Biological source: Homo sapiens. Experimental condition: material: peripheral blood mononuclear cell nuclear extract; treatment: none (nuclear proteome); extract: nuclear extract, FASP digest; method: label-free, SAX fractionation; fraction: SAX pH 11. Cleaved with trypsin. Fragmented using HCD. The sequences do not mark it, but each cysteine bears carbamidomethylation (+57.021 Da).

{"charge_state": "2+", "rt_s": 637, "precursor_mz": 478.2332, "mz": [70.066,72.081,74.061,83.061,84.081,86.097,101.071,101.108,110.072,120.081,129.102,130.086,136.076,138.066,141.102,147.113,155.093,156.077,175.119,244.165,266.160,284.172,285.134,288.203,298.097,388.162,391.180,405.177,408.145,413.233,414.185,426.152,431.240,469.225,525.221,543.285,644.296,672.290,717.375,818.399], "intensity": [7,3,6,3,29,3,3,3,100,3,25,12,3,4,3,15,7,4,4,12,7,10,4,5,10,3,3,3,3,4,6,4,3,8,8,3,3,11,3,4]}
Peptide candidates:
  HCQVFHK, 99%
Molecular formula: C42H62N14O10S
Calculated monoisotopic mass: 954.4494 Da
Precursor error: +2.6 ppm
Bonds covered: 6 of 6
Organism: Homo sapiens
Measured neutral mass: 954.452 Da
Residues the ladder does not order: none
What each peak is:
imm. V: 72.081
imm. K-17: 84.081
imm. Q: 101.071
imm. K: 101.108
imm. H: 110.072
imm. F: 120.081
y1-18: 129.102
y1-17: 130.086
y1: 147.113
y2-18: 266.160
y2: 284.172
internal-FH: 285.134
b2: 298.097
internal-CQV: 388.162
b6^2: 405.177
b3-18: 408.145
y3-18: 413.233
b3: 426.152
y3: 431.240
parent-18^2: 469.225
b4: 525.221
a5: 644.296
b5: 672.290
y6: 818.399